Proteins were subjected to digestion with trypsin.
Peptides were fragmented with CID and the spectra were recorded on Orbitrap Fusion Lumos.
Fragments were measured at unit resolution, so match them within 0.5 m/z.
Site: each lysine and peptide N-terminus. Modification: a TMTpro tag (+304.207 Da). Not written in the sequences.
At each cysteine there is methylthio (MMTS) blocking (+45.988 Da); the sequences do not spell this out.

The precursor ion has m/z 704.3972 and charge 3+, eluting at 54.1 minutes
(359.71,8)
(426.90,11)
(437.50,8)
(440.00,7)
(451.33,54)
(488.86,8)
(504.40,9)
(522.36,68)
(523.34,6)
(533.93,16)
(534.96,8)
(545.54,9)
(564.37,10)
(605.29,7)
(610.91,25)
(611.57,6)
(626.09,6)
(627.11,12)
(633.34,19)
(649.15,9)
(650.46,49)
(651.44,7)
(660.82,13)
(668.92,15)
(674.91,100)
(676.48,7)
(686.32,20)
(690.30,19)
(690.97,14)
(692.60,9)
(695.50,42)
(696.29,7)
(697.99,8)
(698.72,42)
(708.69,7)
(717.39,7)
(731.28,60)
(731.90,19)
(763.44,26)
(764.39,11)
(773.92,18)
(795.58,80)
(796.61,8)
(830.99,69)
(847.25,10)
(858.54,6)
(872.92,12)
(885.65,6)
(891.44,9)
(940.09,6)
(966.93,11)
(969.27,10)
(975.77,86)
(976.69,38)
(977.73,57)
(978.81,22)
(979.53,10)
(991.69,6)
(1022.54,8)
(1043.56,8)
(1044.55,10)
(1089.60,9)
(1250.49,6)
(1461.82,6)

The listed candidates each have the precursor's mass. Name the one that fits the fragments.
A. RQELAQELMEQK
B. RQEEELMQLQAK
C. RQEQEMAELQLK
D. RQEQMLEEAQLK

Final answer: B, RQEEELMQLQAK.

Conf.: firm, 99%
Peak labels:
b8++ 674.91
b10++ 795.58
b11++ 830.99
y2 522.36
b9++ 731.28
y1 451.33
y3 650.46
prec-H2O+++ 698.72
y4 763.44
b7++ 610.91
y8++ or y3-NH3 633.34
y4 iso1 764.39
b6++ 545.54
y5 891.44
b6 1089.60
y2-H2O 504.40
b5++ 488.86
b3++ 359.71
y6 1022.54
y3 iso1 651.44
y2 iso1 523.34
b9 1461.82